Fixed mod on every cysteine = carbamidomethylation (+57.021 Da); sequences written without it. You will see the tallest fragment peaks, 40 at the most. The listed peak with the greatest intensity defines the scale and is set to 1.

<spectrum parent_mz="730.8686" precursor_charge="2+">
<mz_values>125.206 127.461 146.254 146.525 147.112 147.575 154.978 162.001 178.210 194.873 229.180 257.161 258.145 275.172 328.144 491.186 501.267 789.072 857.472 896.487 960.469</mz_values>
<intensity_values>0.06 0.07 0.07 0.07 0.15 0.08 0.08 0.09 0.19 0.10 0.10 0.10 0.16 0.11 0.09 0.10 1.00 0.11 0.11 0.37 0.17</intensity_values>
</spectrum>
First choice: IDDM(+15.99)IKLDPEQK
Confidence in the match: very likely, 90%
Modifications: oxidation on M4
Cleavages seen: 5 of 11
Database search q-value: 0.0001
Measured neutral mass: 1459.723 Da
Stretches of unproven order: I1-M4, K6-D8, P9-E10
Fragment ions: 147.112 y1, 275.172 y2, 501.267 y4, 857.472 y7, 491.186 b4, 960.469 b8, 257.161 y2-H2O, 258.145 y2-NH3

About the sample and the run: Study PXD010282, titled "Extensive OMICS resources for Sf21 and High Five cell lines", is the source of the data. The study's record names Spodoptera frugiperda and Trichoplusia ni. Sample details: strain: High Five; material: cells; extract: tryptic peptides, high pH reversed-phase prefractionated; method: MaxQuant Andromeda peak list, HCD FTMS. The protease used was trypsin. Charge deconvolution was applied to those fragments whose charge was readable.